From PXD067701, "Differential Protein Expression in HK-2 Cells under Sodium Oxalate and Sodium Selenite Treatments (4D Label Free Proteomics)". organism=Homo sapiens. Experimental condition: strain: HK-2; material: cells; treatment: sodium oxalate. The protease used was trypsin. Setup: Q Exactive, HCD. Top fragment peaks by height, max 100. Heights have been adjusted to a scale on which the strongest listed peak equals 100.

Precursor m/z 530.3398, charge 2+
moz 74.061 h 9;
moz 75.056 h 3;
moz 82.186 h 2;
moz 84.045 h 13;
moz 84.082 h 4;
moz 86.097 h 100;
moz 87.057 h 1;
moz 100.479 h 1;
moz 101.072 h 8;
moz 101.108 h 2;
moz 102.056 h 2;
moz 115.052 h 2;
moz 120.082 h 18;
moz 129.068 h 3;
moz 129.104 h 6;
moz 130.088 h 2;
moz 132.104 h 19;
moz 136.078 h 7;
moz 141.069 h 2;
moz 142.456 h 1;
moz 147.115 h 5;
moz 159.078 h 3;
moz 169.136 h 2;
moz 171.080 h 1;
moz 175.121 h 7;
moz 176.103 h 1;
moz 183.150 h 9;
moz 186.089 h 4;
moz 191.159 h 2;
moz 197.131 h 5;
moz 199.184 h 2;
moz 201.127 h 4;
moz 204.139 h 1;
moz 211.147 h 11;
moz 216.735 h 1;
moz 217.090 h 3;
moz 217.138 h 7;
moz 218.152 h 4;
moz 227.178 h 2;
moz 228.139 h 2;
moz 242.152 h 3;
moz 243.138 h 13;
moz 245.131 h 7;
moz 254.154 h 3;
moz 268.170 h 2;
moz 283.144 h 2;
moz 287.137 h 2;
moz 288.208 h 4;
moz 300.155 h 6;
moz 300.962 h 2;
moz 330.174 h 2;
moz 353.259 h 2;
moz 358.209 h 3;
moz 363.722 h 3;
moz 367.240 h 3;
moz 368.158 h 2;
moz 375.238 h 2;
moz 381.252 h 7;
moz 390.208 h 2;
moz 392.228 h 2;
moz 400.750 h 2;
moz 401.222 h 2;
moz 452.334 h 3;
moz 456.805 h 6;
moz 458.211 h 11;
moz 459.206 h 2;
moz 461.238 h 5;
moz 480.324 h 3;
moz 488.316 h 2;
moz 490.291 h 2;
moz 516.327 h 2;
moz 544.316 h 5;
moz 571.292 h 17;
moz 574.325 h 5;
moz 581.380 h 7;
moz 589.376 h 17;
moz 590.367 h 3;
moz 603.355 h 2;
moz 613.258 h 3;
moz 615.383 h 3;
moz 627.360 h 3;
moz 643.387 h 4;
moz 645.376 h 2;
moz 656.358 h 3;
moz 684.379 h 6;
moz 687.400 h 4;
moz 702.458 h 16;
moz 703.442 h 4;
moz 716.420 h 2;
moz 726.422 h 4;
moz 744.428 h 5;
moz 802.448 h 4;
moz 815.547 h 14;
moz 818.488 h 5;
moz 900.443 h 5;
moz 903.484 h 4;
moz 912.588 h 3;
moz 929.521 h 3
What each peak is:
74.061	imm(T)
86.097	imm(L/I)
120.082	imm(F)
175.121	y1
217.138	a2
245.131	b2
358.209	b3
375.238	y3
456.805	y8(2+)
488.316	y4
589.376	y5
702.458	y6
815.547	y7
912.588	y8
Putative peptide: FPLITITVR
ID confidence: 99%
Monoisotopic mass: 1058.6488 Da
Matched intensity: 39%
Source protein: Endoplasmic reticulum aminopeptidase 1 (ERAP1, Q9NZ08)
Location: 530-538
Measured neutral mass: 1058.665 Da
Peptide ends: one end was not made by the enzyme
Stretches of unproven order: T7-V8